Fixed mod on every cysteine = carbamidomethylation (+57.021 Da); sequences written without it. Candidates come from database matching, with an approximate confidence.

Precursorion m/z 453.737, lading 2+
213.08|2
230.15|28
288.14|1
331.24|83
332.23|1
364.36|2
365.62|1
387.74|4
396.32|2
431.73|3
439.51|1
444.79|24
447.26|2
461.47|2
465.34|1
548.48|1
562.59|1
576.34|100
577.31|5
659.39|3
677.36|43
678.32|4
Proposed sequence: DPHLITPN
Probability: 0.99
Molecular formula: C40H63N11O13 | Share of listed intensity explained: 93% | Backbone bonds with an ion: 3 of 7 | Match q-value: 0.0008 | Specificity: one end was not made by the enzyme
Matched peaks: 230.15 (y2), 331.24 (y3), 396.32 (y7²⁺), 576.34 (b5), 677.36 (b6), 659.39 (b6-H2O), 444.79 (p-H2O²⁺), 577.31 (b5 13C), 678.32 (b6 13C)

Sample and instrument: The sample: organism: Glycine max. Digested with trypsin. Tandem mass spectra were obtained on LTQ Orbitrap. MS2 resolution: low (0.5 m/z tolerance).